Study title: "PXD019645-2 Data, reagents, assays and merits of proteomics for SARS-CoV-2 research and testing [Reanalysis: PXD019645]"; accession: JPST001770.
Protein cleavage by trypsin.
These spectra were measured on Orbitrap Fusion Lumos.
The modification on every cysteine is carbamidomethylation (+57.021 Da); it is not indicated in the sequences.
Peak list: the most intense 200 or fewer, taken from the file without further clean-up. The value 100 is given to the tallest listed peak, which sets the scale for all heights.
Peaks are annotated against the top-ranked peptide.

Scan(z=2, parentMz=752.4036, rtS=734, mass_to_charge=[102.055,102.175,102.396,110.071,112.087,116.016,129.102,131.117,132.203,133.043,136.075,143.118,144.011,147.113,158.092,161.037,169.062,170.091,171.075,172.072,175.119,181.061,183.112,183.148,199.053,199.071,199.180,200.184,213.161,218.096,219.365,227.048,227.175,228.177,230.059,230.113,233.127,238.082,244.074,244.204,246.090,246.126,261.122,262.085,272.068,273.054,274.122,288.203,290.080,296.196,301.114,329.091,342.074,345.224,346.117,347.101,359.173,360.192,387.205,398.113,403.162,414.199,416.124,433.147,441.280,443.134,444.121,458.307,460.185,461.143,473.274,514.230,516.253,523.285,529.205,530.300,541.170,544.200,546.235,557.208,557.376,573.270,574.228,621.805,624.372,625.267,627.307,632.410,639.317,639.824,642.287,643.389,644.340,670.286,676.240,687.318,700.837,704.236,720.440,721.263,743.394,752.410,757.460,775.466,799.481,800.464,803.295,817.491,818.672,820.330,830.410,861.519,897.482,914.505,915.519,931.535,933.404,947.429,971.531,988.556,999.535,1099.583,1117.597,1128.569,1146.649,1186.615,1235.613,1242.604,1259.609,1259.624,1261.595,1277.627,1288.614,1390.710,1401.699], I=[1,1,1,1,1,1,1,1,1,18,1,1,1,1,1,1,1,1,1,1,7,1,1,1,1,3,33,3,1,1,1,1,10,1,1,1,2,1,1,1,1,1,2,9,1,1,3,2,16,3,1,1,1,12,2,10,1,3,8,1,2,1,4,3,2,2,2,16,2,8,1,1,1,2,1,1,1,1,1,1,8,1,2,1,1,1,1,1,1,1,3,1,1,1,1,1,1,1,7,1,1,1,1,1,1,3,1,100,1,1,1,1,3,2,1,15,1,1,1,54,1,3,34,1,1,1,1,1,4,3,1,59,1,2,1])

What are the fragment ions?
175.119 y1 +R, 288.203 y2 +I, 345.224 y3 +G, 458.307 y4 +L, 557.376 y5 +V, 720.440 y6 +Y, 817.491 y7 +P, 931.535 y8 +N, 988.556 y9 +G, 1117.597 y10 +E, 1277.627 y11 +C, 639.317 y11^2, 1390.710 y12 +I, 227.175 b2 +LI, 387.205 b3 +C, 516.253 b4 +E, 573.270 b5 +G, 687.318 b6 +N, 947.429 b8 +PY, 158.092 y1-NH3, 441.280 y4-NH3, 800.464 y7-NH3, 914.505 y8-NH3, 971.531 y9-NH3, 1099.583 y10-H2O, 1259.624 y11-H2O, 670.286 b6-NH3, 199.180 a2, 743.394 parent-H2O^2, 172.072 GN internal, 213.161 VL internal, 233.127 PY-CO internal, 246.126 IC-CO internal, 261.122 PY internal, 262.085 CE-CO internal, 272.068 CE-H2O internal, 274.122 IC internal, 290.080 CE internal, 301.114 EGN internal, 329.091 CEG-H2O internal, 347.101 CEG internal, 360.192 PYV internal, 403.162 ICE internal, 460.185 ICEG internal, 461.143 CEGN internal, 473.274 PYVL internal, 530.300 PYVLG internal, 102.055 immonium E, 112.087 immonium R-NH3, 133.043 immonium C(cam), 136.075 immonium Y, 200.184 a2 isotope, 228.177 b2 isotope, 639.824 y11^2 isotope

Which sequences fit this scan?
LICEGNPYVLGIR (99%)

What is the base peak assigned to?
Peak m/z 817.491 -> y7: the last 7 residues (PYVLGIR), charge 1+.